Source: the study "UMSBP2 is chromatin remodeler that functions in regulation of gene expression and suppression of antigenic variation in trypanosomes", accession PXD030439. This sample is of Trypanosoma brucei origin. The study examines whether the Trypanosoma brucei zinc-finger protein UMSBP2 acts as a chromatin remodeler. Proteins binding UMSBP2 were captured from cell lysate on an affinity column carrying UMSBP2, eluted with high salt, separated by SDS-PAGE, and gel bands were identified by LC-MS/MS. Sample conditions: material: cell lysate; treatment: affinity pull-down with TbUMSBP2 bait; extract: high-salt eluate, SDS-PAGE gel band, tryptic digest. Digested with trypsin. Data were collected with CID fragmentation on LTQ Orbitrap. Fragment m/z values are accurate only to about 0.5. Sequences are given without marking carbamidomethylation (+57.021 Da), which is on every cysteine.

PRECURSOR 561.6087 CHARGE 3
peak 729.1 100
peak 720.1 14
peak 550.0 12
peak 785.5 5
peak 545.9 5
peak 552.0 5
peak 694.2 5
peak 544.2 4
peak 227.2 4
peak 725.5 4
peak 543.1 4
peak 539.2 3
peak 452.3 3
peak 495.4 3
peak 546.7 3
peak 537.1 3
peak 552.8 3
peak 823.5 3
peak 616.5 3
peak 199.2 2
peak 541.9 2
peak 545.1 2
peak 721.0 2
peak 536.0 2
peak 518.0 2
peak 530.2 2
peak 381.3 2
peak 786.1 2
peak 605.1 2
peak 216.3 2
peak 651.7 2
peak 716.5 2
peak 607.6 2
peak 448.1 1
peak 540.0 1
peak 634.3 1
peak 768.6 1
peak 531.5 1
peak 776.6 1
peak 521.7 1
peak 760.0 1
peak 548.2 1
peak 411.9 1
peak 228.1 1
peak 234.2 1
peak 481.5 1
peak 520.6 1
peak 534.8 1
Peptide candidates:
* LISKCEEENQAFSK 0.99
Modifications: only the fixed ones; Mass error: +3.6 ppm; Matched intensity: 64%; Backbone bonds with an ion: 7 of 13; Protein match: 73 kDa paraflagellar rod protein (PFRC, Q26789); Protein positions: 237-250; Taxon: Trypanosoma brucei; Residues the ladder does not order: S3-E7, N9-Q10, S13-K14
Peaks accounted for: a2 (199.2); b2 (227.2); y3 (381.3); y4 (452.3); b8 2+ (495.4); b10 2+ (616.5); y6 (694.2); y12-H2O 2+ (720.1); b12 2+ (725.5); y12 2+ (729.1); y13 2+ (785.5); y7 (823.5)